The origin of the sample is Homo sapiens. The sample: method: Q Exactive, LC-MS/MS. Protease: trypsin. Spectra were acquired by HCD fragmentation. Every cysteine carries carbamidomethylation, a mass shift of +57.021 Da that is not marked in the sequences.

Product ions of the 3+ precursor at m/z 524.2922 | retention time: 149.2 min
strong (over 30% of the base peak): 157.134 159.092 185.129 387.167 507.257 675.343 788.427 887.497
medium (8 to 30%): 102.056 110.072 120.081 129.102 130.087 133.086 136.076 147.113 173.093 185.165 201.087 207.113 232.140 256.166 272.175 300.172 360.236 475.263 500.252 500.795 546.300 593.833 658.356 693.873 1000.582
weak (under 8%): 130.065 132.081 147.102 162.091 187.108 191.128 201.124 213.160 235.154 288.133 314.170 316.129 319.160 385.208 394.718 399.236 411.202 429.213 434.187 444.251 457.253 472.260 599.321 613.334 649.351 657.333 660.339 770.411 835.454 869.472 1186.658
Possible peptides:
* ALAEWLVLEAN(+0.98)GRK 0.99
Mods: deamidation on N11
Theoretical neutral mass: 1569.8515 Da
Precursor mass error: +2.1 ppm
Matched intensity: 76%
Bond coverage: 11 of 13
From protein: 3 beta-hydroxysteroid dehydrogenase type 7 (HSD3B7, Q9H2F3)
Protein positions: 164-177
Organism: Homo sapiens
Observed mass: 1569.855 Da
Labelled peaks: 147.113 -> y1, 360.236 -> y3, 475.263 -> y4, 546.300 -> y5, 675.343 -> y6, 788.427 -> y7, 394.718 -> y7 2+, 887.497 -> y8, 444.251 -> y8 2+, 1000.582 -> y9, 500.795 -> y9 2+, 1186.658 -> y10, 593.833 -> y10 2+, 658.356 -> y11 2+, 693.873 -> y12 2+, 185.129 -> b2, 256.166 -> b3, 385.208 -> b4, 129.102 -> y1-H2O, 130.087 -> y1-NH3, 457.253 -> y4-H2O, 657.333 -> y6-H2O, 770.411 -> y7-H2O, 649.351 -> y11-H2O 2+, 157.134 -> a2, 173.093 -> internal-AE-CO, 185.165 -> internal-LV-CO, 201.087 -> internal-AE, 213.160 -> internal-LV, 272.175 -> internal-WL-CO, 288.133 -> internal-EW-CO, 300.172 -> internal-WL, 314.170 -> internal-LAE, 316.129 -> internal-EW, 387.167 -> internal-AEW, 411.202 -> internal-EWL-H2O, 429.213 -> internal-EWL, 500.252 -> internal-LAEW, 102.056 -> imm(E), 159.092 -> imm(W)